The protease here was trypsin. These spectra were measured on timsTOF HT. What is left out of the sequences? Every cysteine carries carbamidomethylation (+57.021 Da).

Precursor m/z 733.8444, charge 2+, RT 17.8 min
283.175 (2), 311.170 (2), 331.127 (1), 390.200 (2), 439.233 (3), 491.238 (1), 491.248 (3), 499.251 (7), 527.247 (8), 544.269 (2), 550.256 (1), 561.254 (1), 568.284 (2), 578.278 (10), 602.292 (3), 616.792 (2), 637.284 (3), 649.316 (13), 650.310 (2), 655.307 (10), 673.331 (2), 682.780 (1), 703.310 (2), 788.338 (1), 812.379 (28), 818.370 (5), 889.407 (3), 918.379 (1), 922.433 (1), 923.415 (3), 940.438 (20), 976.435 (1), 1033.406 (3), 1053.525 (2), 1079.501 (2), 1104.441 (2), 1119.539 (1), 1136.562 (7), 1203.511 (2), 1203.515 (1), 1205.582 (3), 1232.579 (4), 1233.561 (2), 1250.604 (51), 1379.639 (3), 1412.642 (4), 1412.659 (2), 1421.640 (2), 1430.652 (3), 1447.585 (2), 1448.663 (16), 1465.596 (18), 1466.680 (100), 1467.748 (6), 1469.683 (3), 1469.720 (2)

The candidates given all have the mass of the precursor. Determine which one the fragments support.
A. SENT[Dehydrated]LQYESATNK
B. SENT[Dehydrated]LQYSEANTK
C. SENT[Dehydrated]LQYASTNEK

The answer is C.

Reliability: 90%
Assigned peaks: {"precursor": 1466.680, "y11": 1250.604, "y7": 812.379, "y8": 940.438, "y6": 649.316, "b6": 655.307, "y5": 578.278, "b5": 527.247, "a5": 499.251, "y10": 1136.562, "b7": 818.370, "y12": 1379.639, "y8-NH3": 923.415, "internal NT[Dehydrated]LQ": 439.233, "b8": 889.407, "y4": 491.248, "y9": 1053.525, "y3": 390.200, "internal NT[Dehydrated]L": 311.170, "b3": 331.127, "y8-H2O": 922.433, "b9": 976.435, "y5-NH3": 561.254, "y10-NH3": 1119.539}